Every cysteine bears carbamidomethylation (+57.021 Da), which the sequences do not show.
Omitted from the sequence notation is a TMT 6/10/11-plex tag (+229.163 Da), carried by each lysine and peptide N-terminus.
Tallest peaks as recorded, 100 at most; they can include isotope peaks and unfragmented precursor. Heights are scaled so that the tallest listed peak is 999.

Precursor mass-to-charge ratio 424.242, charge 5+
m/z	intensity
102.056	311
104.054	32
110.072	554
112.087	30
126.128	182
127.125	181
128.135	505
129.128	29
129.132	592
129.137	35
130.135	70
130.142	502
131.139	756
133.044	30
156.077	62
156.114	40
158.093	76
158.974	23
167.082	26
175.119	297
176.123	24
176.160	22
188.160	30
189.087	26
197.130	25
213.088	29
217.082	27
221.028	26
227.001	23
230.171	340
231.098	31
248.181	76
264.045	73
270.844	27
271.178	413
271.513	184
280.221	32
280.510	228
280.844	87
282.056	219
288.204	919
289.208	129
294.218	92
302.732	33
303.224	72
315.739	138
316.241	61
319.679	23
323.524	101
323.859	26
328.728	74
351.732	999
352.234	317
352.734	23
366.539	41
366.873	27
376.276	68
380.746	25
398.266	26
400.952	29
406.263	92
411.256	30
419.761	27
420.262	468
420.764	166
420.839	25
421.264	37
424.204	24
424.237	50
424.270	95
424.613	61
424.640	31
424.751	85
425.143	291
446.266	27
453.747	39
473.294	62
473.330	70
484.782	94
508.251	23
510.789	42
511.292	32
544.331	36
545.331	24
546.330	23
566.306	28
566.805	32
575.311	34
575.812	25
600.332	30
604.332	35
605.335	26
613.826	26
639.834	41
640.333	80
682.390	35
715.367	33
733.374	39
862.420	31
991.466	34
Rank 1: KN[Deamidated]HEEEMKDLR
Conf.: 0.99
Modified residues: deamidation on N2; Calculated mass: 2116.1555 Da; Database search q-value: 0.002; Protein match: Keratin, type I cytoskeletal 10 (KRT10, P13645); Location: 285-295; Protein's organism: Homo sapiens; Precursor neutral mass: 2116.174 Da; Residues whose order the peaks leave open: K8-D9
Marked peaks:
mz,ion
102.056,imm E
104.054,imm M
110.072,imm H
112.087,imm R-NH3
126.128,tag reporter
127.125,tag reporter
128.135,tag reporter
129.128,tag reporter
129.132,tag reporter
129.137,tag reporter
130.135,tag reporter
130.142,tag reporter
131.139,tag reporter
158.093,y1-NH3
175.119,y1
176.123,y1 isotope
230.171,cleaved tag
271.178,y2-NH3
280.510,b3+++
280.844,b3+++ isotope
288.204,y2
289.208,y2 isotope
294.218,b1++
323.524,b4+++
323.859,b4+++ isotope
351.732,b2++
352.234,b2++ isotope
352.734,b2++ 2nd isotope
366.539,b5+++
366.873,b5+++ isotope
380.746,y4++
411.256,b3-H2O++
420.262,b3++
420.764,b3++ isotope
421.264,b3++ 2nd isotope
424.237,p^5
446.266,y5++
473.294,int KD
484.782,b4++
510.789,y6++
511.292,y6++ isotope
566.306,y7-H2O++
566.805,y7-H2O++ isotope
575.311,y7++
575.812,y7++ isotope
604.332,int MKD
605.335,int MKD isotope
613.826,b6++
639.834,y8++
733.374,int EMKD

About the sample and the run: Species of origin: Mus musculus. The study asks how the depalmitoylation enzyme APT1 (Lypla1) shapes insulin secretion and β-cell failure in diabetes. Palmitoylated proteins were enriched by acyl-resin assisted capture from pancreatic islets of APT1 global knockout mice and profiled by TMT-labelled proteomics to find APT1 substrates, leading to Scamp1. enzyme=trypsin. MS/MS acquired on Q Exactive HF.